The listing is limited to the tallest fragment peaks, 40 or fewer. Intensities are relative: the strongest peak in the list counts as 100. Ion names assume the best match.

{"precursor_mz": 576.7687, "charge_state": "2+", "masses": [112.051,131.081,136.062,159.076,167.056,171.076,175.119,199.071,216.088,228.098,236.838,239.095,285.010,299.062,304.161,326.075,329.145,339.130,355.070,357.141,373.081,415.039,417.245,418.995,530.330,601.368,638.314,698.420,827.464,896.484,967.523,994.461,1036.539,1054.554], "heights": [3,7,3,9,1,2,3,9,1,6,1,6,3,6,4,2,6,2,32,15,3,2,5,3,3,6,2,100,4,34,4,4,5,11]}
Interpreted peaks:
131.081  a_2
159.076  b_2
175.119  y_1
228.098  b_3-H3PO4
304.161  y_2
326.075  b_3
357.141  b_4-H3PO4
417.245  y_3
530.330  y_4
601.368  y_5
638.314  b_7-H3PO4
698.420  y_6
827.464  y_7
896.484  y_8-H3PO4
967.523  y_9-H3PO4
994.461  y_8
Peptide matches:
#1 SAS(ph)EPALLER (99%)
Formula: C45H78N13O20P | Matched intensity: 68% | Bond coverage: 8 of 9 | Protein match: C2 domain-containing protein (A0A913XMQ4) | Protein positions: 46-55 | Organism: Exaiptasia diaphana

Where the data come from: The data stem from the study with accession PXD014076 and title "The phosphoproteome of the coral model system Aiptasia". The sample derives from Exaiptasia diaphana. Sample details: material: whole anemones; extract: TiO2 phosphopeptide enrichment after high pH fractionation. Digestion enzyme: trypsin. Multiply charged fragments may be listed at their singly charged m/z, since the data were charge-deconvoluted.